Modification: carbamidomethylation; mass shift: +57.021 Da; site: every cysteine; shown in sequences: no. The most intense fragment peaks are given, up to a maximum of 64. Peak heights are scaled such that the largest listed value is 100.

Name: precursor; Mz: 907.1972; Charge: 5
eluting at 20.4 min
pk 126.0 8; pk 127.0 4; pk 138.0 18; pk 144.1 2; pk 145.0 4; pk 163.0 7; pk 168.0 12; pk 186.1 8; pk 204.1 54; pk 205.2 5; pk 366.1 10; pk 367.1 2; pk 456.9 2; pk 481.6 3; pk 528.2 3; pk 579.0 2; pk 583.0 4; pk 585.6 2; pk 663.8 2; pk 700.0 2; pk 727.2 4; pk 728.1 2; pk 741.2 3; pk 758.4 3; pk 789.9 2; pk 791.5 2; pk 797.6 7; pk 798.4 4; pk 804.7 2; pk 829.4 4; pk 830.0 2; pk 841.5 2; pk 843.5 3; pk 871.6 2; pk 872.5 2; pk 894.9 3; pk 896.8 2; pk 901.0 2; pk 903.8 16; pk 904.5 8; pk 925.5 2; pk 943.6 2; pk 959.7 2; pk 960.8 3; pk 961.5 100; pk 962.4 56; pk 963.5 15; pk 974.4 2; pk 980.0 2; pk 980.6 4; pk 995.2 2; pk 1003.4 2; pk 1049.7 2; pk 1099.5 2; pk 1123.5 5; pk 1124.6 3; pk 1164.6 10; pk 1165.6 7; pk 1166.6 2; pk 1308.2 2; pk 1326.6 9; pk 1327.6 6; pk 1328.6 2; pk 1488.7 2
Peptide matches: not identified
Neutral mass: 4530.950 Da

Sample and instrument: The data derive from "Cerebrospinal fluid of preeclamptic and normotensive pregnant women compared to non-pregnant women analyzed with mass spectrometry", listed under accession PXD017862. The sample under study is from Homo sapiens. Digestion protease: trypsin. The measurements used Orbitrap Fusion Lumos as the mass spectrometer and HCD for fragmentation. Fragment m/z values are accurate only to about 0.5.